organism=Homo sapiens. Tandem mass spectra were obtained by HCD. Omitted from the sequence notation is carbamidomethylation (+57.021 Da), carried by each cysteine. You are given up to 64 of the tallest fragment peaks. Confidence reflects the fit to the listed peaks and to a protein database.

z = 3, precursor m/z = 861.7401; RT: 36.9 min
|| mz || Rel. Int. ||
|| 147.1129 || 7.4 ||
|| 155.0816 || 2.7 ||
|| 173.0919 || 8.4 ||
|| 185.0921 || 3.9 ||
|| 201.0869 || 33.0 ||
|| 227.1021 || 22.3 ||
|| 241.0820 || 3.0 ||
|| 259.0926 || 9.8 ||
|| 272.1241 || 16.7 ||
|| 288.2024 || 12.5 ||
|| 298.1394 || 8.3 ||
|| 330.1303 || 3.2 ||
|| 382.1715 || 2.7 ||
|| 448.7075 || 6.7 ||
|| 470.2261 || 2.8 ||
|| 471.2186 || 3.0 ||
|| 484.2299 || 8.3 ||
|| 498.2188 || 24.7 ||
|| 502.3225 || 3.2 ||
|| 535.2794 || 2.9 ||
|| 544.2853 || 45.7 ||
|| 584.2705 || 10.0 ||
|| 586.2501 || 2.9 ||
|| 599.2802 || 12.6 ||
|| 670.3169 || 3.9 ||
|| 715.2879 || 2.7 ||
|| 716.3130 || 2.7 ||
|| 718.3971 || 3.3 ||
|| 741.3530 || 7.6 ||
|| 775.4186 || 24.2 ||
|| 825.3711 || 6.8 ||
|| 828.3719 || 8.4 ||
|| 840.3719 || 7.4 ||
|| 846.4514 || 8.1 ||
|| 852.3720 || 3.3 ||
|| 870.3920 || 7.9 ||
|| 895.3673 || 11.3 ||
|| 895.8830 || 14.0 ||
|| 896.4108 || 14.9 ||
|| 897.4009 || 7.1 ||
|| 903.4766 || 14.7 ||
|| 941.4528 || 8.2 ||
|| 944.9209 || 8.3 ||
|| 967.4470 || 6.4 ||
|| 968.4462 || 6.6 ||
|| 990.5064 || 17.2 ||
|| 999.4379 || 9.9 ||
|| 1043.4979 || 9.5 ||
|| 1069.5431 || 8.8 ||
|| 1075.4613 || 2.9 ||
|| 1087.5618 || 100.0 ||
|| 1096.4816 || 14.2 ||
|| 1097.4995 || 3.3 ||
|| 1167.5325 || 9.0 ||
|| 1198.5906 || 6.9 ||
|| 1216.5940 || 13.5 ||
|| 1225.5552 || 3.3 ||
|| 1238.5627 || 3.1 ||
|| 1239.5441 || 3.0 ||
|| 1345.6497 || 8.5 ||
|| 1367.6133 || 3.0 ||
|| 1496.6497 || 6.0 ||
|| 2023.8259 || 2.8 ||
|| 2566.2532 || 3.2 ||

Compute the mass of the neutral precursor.
2582.198 Da, obtained as 3 × (m/z − 1.00728).

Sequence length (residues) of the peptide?
Residues: 27.

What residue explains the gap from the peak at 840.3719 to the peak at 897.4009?
Delta = 57.0290; match: glycine (G) (residue mass 57.0215).

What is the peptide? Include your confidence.
1. AEAPEPSSAGAQAAEEPSGAGSEELIK (confidence 0.99)

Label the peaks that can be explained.
147.1129  y1
173.0919  a2
185.0921  int(PS)
201.0869  b2
227.1021  int(PE)
241.0820  int(EE-H2O)
259.0926  int(EE)
272.1241  b3
298.1394  int(EAP)
330.1303  int(AEE)
470.2261  a5
471.2186  int(PSSAGA)
498.2188  b5
502.3225  y4
535.2794  y11-H2O^2
544.2853  y11^2
718.3971  y6
775.4186  y7
840.3719  b9
846.4514  y8
897.4009  b10
903.4766  y9
990.5064  y10
1043.4979  y22^2
1069.5431  y11-H2O
1087.5618  y11
1096.4816  b12
1167.5325  b13
1198.5906  y12-H2O
1216.5940  y12
1238.5627  b14
1345.6497  y13
1367.6133  b15
1496.6497  b16

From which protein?
Caveolae-associated protein 1 (CAVIN1, Q6NZI2), residues 19 to 45.

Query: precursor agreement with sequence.
Expected m/z 861.7401; deviation 0.0 ppm.

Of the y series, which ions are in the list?
y1, y4, y6, y7, y8, y9, y10, y11, y12, y13 and y22.